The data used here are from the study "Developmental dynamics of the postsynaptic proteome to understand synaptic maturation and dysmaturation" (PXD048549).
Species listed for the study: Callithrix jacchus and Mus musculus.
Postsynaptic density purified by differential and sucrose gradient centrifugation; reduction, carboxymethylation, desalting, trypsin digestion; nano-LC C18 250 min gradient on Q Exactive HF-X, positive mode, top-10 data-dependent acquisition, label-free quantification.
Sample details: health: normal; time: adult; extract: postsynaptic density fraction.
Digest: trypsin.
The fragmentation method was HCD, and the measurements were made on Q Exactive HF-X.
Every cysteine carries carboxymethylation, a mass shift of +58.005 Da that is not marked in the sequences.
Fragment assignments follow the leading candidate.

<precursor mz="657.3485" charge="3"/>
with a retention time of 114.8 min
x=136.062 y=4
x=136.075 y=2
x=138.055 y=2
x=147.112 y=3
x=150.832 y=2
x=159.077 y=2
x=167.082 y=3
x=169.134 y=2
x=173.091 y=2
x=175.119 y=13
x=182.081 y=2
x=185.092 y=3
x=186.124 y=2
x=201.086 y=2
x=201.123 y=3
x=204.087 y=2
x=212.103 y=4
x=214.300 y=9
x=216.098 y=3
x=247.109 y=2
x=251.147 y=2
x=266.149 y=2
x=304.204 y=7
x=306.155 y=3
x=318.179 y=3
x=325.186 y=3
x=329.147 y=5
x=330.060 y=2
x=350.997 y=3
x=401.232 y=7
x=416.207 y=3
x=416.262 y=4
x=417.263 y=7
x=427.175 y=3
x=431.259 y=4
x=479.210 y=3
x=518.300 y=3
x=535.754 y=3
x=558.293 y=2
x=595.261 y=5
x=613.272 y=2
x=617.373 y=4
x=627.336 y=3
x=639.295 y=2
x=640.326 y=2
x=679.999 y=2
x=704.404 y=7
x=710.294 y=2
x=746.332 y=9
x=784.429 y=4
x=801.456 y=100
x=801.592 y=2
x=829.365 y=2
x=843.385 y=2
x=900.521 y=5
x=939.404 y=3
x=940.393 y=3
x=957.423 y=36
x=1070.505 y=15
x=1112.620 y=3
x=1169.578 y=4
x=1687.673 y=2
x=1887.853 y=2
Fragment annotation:
y1 +R	175.119
y3 +NK	417.263
y4 +T	518.300
y5 +V	617.373
y6 +S	704.404
y7 +P	801.456
y7^2	401.232
y8 +V	900.521
b3 +GAS	216.098
b8	746.332
b9 +P	843.385
b10 +N	957.423
b10^2	479.210
b11 +L	1070.505
b11^2	535.754
b12 +V	1169.578
y7-NH3	784.429
b10-H2O	939.404
b10-NH3	940.393
AS internal	159.077
PS-H2O internal	167.082
PS internal	185.092
VT internal	201.123
PN internal	212.103
PNL internal	325.186
Match: GASGTKEDPNLVPSVTNKR
Confidence in the match: 99%
Mods: none; Precursor mass error: +0.4 ppm; Bonds covered: 11 of 18; Taxon: Callithrix jacchus; Observed mass: 1969.024 Da